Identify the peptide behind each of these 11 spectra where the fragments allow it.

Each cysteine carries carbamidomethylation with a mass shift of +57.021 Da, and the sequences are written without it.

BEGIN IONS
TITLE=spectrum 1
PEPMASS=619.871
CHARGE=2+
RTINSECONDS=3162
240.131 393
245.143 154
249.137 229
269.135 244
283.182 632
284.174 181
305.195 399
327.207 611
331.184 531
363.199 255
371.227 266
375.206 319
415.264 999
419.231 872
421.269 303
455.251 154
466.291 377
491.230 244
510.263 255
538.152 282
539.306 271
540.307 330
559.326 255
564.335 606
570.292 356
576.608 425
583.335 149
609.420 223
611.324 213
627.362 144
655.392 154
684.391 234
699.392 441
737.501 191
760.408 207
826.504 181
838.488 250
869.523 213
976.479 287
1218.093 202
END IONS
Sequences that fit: unknown

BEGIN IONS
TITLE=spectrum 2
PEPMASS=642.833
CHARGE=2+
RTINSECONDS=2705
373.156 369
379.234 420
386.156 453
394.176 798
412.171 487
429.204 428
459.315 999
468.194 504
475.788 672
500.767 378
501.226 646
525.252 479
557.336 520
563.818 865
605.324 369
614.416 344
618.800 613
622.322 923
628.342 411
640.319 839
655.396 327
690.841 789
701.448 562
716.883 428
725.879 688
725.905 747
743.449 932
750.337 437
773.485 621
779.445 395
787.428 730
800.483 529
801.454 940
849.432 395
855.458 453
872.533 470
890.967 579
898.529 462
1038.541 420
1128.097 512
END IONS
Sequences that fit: no peptide assigned

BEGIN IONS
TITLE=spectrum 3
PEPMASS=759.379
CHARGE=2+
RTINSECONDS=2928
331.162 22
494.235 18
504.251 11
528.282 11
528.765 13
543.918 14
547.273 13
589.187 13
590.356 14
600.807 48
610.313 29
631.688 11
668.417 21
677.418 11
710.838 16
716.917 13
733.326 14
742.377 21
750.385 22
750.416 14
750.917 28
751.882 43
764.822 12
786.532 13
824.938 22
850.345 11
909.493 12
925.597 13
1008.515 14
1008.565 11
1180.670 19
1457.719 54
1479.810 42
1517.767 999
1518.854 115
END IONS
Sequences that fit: not identified

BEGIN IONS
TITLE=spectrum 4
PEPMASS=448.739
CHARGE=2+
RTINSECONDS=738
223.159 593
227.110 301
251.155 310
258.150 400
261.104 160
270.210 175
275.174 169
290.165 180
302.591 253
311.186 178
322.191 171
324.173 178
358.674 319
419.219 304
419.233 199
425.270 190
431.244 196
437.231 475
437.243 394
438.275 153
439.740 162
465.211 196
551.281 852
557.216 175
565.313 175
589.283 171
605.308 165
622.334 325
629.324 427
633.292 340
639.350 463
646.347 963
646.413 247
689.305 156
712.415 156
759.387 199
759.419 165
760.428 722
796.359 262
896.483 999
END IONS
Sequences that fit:
1. HIWNAQK	favoured
Peaks accounted for:
m/z 223.159: a2
m/z 251.155: b2
m/z 258.150: y2-NH3
m/z 275.174: y2
m/z 419.219: b3-H2O
m/z 437.231: b3
m/z 439.740: precursor-H2O 2+
m/z 551.281: b4
m/z 646.347: y5
m/z 759.419: y6
m/z 896.483: precursor

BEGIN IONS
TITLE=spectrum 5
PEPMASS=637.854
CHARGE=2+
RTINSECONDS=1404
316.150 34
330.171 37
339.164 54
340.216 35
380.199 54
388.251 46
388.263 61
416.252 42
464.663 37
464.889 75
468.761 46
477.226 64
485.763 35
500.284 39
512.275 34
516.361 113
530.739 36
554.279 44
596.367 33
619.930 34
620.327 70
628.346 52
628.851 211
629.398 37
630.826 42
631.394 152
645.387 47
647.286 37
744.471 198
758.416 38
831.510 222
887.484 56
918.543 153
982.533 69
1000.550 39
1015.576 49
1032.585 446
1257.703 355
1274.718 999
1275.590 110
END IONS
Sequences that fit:
1. ELNSSLDKLQK	secure
Order taken from the database: E1-L2, Q10-K11
Peaks accounted for:
m/z 339.164: b3-H2O
m/z 388.263: y3
m/z 416.252: y7 2+
m/z 516.361: y4
m/z 628.851: precursor-H2O 2+
m/z 631.394: y5
m/z 744.471: y6
m/z 831.510: y7
m/z 918.543: y8
m/z 982.533: b9-H2O
m/z 1000.550: b9
m/z 1015.576: y9-NH3
m/z 1032.585: y9
m/z 1274.718: precursor

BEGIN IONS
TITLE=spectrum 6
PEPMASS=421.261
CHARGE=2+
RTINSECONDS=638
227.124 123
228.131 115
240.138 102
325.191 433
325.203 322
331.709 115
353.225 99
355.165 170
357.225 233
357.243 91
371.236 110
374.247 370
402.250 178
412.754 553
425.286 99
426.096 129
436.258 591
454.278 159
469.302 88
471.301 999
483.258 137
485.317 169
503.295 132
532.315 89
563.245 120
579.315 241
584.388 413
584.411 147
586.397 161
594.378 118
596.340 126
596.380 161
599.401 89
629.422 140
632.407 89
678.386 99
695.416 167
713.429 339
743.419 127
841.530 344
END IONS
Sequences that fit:
1. KEIPQVK	probable
Order taken from the database: Q5-V6
Peaks accounted for:
m/z 240.138: b2-H2O
m/z 325.191: internal-PQV
m/z 353.225: b3-H2O
m/z 371.236: b3
m/z 374.247: y3
m/z 412.754: precursor-NH3 2+
m/z 454.278: y4-NH3
m/z 471.301: y4
m/z 584.388: y5
m/z 695.416: b6
m/z 713.429: y6
m/z 841.530: precursor

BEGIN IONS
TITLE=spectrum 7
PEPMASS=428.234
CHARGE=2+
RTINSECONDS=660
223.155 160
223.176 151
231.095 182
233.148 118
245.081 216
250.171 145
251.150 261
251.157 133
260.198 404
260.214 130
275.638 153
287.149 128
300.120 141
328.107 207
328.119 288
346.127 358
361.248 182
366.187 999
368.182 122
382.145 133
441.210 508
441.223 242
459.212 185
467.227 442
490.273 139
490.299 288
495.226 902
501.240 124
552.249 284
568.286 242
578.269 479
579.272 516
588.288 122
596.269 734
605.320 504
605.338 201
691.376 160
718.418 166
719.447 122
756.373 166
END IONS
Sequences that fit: no peptide assigned

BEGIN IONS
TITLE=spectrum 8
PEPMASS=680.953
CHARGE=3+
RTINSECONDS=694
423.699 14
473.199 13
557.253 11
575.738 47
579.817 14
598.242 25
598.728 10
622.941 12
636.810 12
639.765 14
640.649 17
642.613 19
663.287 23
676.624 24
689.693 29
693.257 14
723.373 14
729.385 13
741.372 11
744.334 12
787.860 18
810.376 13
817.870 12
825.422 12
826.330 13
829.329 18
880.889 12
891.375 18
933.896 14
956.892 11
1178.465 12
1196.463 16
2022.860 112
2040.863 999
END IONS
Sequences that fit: not identified

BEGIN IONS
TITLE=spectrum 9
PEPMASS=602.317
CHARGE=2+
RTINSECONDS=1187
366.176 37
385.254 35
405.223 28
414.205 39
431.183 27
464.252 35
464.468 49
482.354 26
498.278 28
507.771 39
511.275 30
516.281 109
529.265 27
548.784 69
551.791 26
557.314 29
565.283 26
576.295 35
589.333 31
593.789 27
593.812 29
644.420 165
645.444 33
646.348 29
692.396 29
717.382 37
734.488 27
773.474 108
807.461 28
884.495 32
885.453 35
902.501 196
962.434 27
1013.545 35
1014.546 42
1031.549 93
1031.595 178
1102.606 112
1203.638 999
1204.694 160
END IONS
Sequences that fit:
1. TAEEELERVK	probable
Order taken from the database: L6-V9
Peaks accounted for:
m/z 385.254: y3-NH3
m/z 431.183: b4
m/z 507.771: y8-NH3 2+
m/z 516.281: y8 2+
m/z 529.265: b9 2+
m/z 551.791: y9 2+
m/z 593.812: precursor-NH3 2+
m/z 644.420: y5
m/z 773.474: y6
m/z 884.495: y7-H2O
m/z 885.453: y7-NH3
m/z 902.501: y7
m/z 1013.545: y8-H2O
m/z 1014.546: y8-H2O M+1
m/z 1031.549: y8
m/z 1102.606: y9
m/z 1203.638: precursor

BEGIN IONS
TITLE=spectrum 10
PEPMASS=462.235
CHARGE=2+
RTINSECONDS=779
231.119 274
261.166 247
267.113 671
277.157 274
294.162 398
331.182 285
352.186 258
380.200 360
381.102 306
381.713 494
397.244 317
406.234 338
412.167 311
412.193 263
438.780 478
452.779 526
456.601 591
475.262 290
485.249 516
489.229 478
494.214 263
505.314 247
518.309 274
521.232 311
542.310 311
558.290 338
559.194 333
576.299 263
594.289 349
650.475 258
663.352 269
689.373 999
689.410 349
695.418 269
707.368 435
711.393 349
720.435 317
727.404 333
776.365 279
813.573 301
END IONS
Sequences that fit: not identified

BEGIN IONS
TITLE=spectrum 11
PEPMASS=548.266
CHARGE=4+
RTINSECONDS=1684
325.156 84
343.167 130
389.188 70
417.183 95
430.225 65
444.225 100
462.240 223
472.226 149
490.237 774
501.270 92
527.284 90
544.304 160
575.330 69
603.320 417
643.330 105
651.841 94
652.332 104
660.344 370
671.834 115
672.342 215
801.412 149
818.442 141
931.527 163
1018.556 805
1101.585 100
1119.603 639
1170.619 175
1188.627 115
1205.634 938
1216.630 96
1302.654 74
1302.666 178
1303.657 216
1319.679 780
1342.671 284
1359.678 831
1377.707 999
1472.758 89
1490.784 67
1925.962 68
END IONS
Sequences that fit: unknown

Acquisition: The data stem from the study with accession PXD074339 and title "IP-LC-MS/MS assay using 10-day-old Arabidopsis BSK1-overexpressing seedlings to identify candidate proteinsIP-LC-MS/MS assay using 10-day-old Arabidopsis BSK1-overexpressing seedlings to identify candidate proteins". In terms of species, the sample is from Arabidopsis thaliana. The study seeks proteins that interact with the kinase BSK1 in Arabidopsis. Seedling proteins extracted in sucrose/Tris buffer, anti-GFP magnetic bead immunoprecipitation, DTT reduction, iodoacetamide alkylation, trypsin digestion; Easy-nLC 1200 coupled to timsTOF Pro LC-MS/MS. Conditions of this sample: material: seedlings; time: 10 days; extract: anti-GFP immunoprecipitation. enzyme=trypsin. Tandem mass spectra were obtained on timsTOF Pro by means of CID fragmentation.